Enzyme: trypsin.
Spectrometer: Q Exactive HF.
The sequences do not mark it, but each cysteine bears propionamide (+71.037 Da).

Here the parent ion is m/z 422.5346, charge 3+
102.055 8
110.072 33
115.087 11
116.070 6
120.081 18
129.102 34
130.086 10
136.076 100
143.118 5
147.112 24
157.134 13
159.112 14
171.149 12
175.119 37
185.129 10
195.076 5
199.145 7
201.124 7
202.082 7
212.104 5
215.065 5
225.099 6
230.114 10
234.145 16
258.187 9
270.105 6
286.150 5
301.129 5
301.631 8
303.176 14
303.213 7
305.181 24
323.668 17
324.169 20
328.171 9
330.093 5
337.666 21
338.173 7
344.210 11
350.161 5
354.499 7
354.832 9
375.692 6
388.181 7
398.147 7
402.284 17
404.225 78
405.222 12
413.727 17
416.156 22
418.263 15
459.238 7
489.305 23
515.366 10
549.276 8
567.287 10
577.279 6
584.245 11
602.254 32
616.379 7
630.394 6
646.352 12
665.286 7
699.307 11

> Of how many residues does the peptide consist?
Peptide length = 10 residues.

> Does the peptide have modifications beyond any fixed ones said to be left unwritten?
No, there is none to report.

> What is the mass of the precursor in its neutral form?
(m/z − 1.00728) × 3 = 1264.582 Da.

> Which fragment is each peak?
110.072 is H immonium, 136.076 is Y immonium, 159.112 is a2, 175.119 is y1, 212.104 is int(TQ-H2O), 230.114 is int(TQ), 286.150 is y2-NH3, 301.129 is int(HY), 301.631 is b5++, 303.176 is y2, 323.668 is y5-H2O++, 324.169 is b3, 350.161 is b6++, 404.225 is y3, 416.156 is int(HYD), 549.276 is y4-H2O, 567.287 is y4, 584.245 is b5-H2O, 602.254 is b5, 699.307 is b6

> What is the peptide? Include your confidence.
SVHYDPYTQR
How sure: very strong, 99%

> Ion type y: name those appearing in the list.
y1, y2, y3 and y4.

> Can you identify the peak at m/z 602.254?
The peak at m/z 602.254 is the ion b5, which here means the first 5 residues (SVHYD), charge 1+.

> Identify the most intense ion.
The signal at m/z 136.076 corresponds to Y immonium, namely the immonium ion of tyrosine.

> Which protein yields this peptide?
Phenylalanine-4-hydroxylase (PAH, Q2KIH7), residues 410 to 419.